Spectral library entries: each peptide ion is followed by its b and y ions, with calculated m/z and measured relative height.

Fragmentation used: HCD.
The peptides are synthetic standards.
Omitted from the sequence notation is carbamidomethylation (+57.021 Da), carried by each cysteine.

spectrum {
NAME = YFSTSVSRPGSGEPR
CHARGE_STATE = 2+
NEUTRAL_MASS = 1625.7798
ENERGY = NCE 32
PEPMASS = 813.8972
m/z,norm. int.,label
175.119,9,y1+
272.172,100,y2+
311.139,7,b2+
398.171,2,b3+
564.791,1,y11++
615.315,2,y12++
658.831,5,y13++
699.342,21,y7+
732.365,2,y14++
928.452,9,b8+
1025.505,1,b9+
1226.580,2,b12+
1355.623,64,b13+
1452.675,2,b14+
}

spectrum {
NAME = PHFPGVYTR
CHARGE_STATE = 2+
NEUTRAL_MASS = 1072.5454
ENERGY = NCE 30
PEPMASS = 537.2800
m/z,norm. int.,label
175.119,4,y1+
235.119,100,b2+
346.690,2,y6++
382.187,18,b3+
420.224,2,y7++
479.240,2,b4+
488.754,18,y8++
595.320,3,y5+
692.373,100,y6+
839.441,65,y7+
976.500,4,y8+
}

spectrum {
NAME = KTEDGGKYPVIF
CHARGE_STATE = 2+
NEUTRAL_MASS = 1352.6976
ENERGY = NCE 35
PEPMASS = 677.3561
m/z,norm. int.,label
166.086,79,y1+
230.150,33,b2+
279.170,100,y2+
359.193,29,b3+
440.214,21,b8++
474.219,71,b4+
475.292,38,y4+
488.740,67,b9++
538.275,83,b10++
588.262,25,b6+
594.817,38,b11++
638.355,17,y5+
716.357,42,b7+
879.421,50,b8+
976.473,4,b9+
995.520,8,y9+
1075.542,29,b10+
1124.562,8,y10+
1225.610,8,y11+
}

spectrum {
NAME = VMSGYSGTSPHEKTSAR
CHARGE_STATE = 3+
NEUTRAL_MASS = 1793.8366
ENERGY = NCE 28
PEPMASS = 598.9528
m/z,norm. int.,label
231.116,10,b2+
318.148,2,b3+
434.236,1,y4+
463.246,3,y8++
506.762,2,y9++
557.286,2,y10++
562.331,2,y5+
585.797,9,y11++
629.313,23,y12++
691.373,1,y6+
710.844,9,y13++
739.355,17,y14++
782.871,100,y15++
848.391,12,y16++
925.485,5,y8+
1012.517,2,y9+
}

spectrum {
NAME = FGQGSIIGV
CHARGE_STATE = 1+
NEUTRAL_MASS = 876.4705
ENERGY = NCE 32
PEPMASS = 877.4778
m/z,norm. int.,label
205.097,31,b2+
288.192,29,y3+
333.156,100,b3+
390.177,67,b4+
477.209,58,b5+
590.293,76,b6+
703.377,27,b7+
760.399,11,b8+
}

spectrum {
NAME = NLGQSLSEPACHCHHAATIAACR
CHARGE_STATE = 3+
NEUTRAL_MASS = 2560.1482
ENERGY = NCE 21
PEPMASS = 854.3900
m/z,norm. int.,label
228.134,33,b2+
413.214,17,b4+
500.246,8,b5+
613.330,17,b6+
829.405,8,b8+
866.883,100,y15++
931.404,25,y16++
974.920,83,y17++
1031.462,33,y18++
1074.978,67,y19++
1167.518,50,y21++
}

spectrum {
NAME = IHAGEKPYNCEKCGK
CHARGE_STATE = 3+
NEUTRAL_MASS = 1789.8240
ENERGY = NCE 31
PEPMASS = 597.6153
m/z,norm. int.,label
147.113,2,y1+
204.134,2,y2+
251.150,43,b2+
322.187,11,b3+
364.165,5,y3+
448.192,1,y7++
492.260,3,y4+
508.251,2,b5+
578.250,9,y9++
621.302,2,y5+
636.346,2,b6+
642.297,6,y10++
706.818,5,y11++
735.329,24,y12++
770.848,100,y13++
781.333,4,y6+
794.356,1,b13++
839.377,5,y14++
895.376,5,y7+
1058.439,2,y8+
1155.492,17,y9+
}

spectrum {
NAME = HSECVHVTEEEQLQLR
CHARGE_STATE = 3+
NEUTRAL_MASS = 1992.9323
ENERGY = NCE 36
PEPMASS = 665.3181
m/z,norm. int.,label
175.119,25,y1+
225.098,23,b2+
288.203,7,y2+
354.141,4,b3+
375.653,100,b6++
416.262,12,y3+
425.187,9,b7++
475.711,9,b8++
514.171,18,b4+
529.346,14,y4+
540.232,5,b9++
604.754,7,b10++
613.240,80,b5+
657.404,23,y5+
669.275,7,b11++
691.357,7,y11++
750.299,18,b6+
786.447,27,y6+
849.367,2,b7+
915.489,48,y7+
928.944,2,y15++
1044.532,39,y8+
1145.580,100,y9+
1244.648,32,y10+
1381.707,5,y11+
}

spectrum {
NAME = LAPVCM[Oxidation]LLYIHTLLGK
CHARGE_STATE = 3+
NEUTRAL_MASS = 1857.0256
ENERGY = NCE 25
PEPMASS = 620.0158
m/z,norm. int.,label
185.128,29,b2+
204.134,4,y2+
472.782,7,y8++
531.350,7,y5+
668.409,11,y6+
739.399,32,y12++
781.493,7,y7+
788.933,7,y13++
837.460,100,y14++
872.978,7,y15++
944.556,11,y8+
}

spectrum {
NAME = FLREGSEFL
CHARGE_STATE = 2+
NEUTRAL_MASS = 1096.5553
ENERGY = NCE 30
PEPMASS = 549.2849
m/z,norm. int.,label
132.102,22,y1+
279.170,28,y2+
410.203,3,b7++
417.261,3,b3+
483.738,4,b8++
603.325,4,b5+
690.357,5,b6+
819.400,100,b7+
837.410,10,y7+
966.468,33,b8+
}

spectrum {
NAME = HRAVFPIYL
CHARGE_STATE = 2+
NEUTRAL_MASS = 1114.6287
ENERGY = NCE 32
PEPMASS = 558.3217
m/z,norm. int.,label
132.102,12,y1+
232.640,1,b4++
294.167,4,b2+
295.165,49,y2+
306.174,28,b5++
354.701,92,b6++
365.204,2,b3+
411.243,11,b7++
464.273,10,b4+
492.774,3,b8++
505.302,4,y4+
611.341,88,b5+
708.394,6,b6+
821.478,100,b7+
822.476,31,y7+
984.541,11,b8+
}

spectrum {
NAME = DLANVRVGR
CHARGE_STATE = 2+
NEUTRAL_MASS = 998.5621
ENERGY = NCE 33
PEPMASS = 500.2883
m/z,norm. int.,label
175.119,13,y1+
229.118,22,b2+
232.140,4,y2+
293.693,3,y5++
300.155,5,b3+
331.209,7,y3+
350.714,3,y6++
386.233,9,y7++
414.198,3,b4+
442.775,100,y8++
487.310,2,y4+
586.378,1,y5+
669.368,3,b6+
700.421,2,y6+
771.458,3,y7+
825.458,5,b8+
}

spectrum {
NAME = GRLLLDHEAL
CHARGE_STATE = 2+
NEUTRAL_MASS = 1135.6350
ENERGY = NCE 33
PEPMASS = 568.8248
m/z,norm. int.,label
132.102,6,y1+
203.139,4,y2+
214.130,2,b2+
403.238,79,b7++
440.298,4,b4+
467.759,100,b8++
469.241,4,y4+
503.277,45,b9++
553.382,8,b5+
584.267,2,y5+
668.409,69,b6+
805.468,18,b7+
934.510,3,b8+
}

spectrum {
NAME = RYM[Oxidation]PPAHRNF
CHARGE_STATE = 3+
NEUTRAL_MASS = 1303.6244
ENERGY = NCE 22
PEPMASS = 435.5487
m/z,norm. int.,label
166.086,8,y1+
234.107,39,b3++
280.129,3,y2+
282.634,8,b4++
287.148,32,y4++
320.172,12,b2+
331.160,13,b5++
366.679,5,b6++
371.193,15,y6++
419.720,53,y7++
467.207,100,b3+
493.237,4,y8++
513.259,10,b8++
570.280,17,b9++
573.289,74,y4+
574.769,4,y9++
644.326,39,y5+
732.350,16,b6+
741.379,33,y6+
838.432,14,y7+
}